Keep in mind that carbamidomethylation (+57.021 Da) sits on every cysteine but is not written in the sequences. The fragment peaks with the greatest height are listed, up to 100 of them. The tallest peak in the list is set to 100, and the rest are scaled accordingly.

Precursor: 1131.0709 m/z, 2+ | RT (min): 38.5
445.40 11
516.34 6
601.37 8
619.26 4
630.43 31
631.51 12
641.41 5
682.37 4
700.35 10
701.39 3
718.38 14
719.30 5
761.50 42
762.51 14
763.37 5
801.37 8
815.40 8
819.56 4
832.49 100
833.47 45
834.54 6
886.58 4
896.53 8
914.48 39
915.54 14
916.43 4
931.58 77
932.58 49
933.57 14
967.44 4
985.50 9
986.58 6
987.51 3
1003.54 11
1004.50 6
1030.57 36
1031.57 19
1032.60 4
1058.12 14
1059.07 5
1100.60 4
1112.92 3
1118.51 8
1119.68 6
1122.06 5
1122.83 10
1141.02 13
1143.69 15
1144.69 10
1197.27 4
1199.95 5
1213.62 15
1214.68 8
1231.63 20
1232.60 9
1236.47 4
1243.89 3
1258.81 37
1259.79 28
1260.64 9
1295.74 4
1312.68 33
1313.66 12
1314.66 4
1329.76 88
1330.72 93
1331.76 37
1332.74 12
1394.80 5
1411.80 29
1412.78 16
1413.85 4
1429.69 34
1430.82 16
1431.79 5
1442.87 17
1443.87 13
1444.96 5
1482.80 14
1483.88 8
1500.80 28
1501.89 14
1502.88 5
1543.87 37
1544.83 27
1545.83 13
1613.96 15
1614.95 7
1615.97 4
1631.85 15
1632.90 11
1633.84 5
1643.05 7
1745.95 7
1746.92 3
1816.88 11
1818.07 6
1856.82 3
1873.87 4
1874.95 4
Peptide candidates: {"SGETEDVTIADLVVAMNAGQIK": "99%"}
Mods: none
Formula: C95H161N25O36S
Calculated mass: 2260.1257 Da
Mass error: +0.7 ppm
Explained intensity: 85%
Protein: Enolase (eno, A0ABT5UN85)
Location: 369-390
Protein's organism: Eubacterium limosum
Neutral mass: 2260.127 Da
Annotation:
445.40: y4
516.34: y5
601.37: b6-H2O
619.26: b6
630.43: y6
631.51: y6 M+1
700.35: b7-H2O
701.39: b7-H2O M+1
718.38: b7
719.30: b7 M+1
761.50: y7
762.51: y7 M+1
801.37: b8-H2O
815.40: y8-NH3
832.49: y8
833.47: y8 M+1
914.48: b9-H2O
915.54: b9-H2O M+1
931.58: y9
932.58: y9 M+1
985.50: b10-H2O
986.58: b10-H2O M+1
1003.54: b10
1004.50: b10 M+1
1030.57: y10
1031.57: y10 M+1
1100.60: b11-H2O
1118.51: b11
1119.68: b11 M+1
1143.69: y11
1144.69: y11 M+1
1213.62: b12-H2O
1214.68: b12-H2O M+1
1231.63: b12
1232.60: b12 M+1
1258.81: y12
1259.79: y12 M+1
1312.68: b13-H2O
1313.66: b13-H2O M+1
1329.76: y13
1330.72: b13
1331.76: b13 M+1
1411.80: b14-H2O
1412.78: b14-H2O M+1
1429.69: b14
1430.82: b14 M+1
1442.87: y14
1443.87: y14 M+1
1482.80: b15-H2O
1483.88: b15-H2O M+1
1500.80: b15
1501.89: b15 M+1
1543.87: y15
1544.83: y15 M+1
1631.85: b16
1632.90: b16 M+1
1643.05: y16
1745.95: b17
1746.92: b17 M+1
1816.88: b18
1818.07: b18 M+1
1856.82: b19-NH3
1873.87: b19
1874.95: b19 M+1

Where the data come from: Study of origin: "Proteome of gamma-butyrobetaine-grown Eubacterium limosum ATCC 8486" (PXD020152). The sample was prepared from Eubacterium limosum. The enzyme used for digestion was trypsin. Spectrometer: Orbitrap Fusion. Low-resolution MS/MS; allow 0.5 m/z on fragment masses.